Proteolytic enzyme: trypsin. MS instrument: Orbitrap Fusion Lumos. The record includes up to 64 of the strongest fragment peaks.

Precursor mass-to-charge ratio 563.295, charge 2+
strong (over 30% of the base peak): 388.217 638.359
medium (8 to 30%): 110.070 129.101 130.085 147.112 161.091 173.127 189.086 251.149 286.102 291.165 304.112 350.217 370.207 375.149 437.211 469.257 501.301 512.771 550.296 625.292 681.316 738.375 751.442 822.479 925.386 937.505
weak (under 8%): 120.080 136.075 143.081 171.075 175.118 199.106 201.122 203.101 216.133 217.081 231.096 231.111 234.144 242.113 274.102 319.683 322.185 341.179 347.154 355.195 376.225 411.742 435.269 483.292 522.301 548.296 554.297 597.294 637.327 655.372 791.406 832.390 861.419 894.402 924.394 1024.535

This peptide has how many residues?
11 residues long.

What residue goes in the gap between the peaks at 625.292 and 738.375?
Gap 113.083: leucine or isoleucine (L/I), residue mass 113.084.

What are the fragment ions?
110.070,H immonium
129.101,y1-18
130.085,y1-17
147.112,y1
161.091,a2
171.075,b2-18
189.086,b2
216.133,y2-18
234.144,y2
242.113,internal-PGS
251.149,internal-IH
274.102,internal-SDA
286.102,b3-18
291.165,y3
304.112,b3
319.683,y6^2
322.185,internal-AIH
347.154,a4
355.195,internal-LPGS
370.207,y4-18
375.149,b4
376.225,y7^2
388.217,y4
411.742,y8^2
435.269,internal-AIHL
437.211,internal-DAIH
469.257,y9^2
483.292,y5-18
501.301,y5
512.771,y10^2
597.294,a6
625.292,b6
638.359,y6
738.375,b7
751.442,y7
822.479,y8
937.505,y9
1024.535,y10

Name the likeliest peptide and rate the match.
TSDAIHLPGSK
Confidence: 99%

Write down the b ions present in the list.
b2, b3, b4, b6 and b7.

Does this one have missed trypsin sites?
None were missed.

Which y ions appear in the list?
y1, y2, y3, y4, y5, y6, y7, y8, y9 and y10.

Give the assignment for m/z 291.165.
The peak at m/z 291.165 is y3: the last 3 residues (GSK), charge 1+.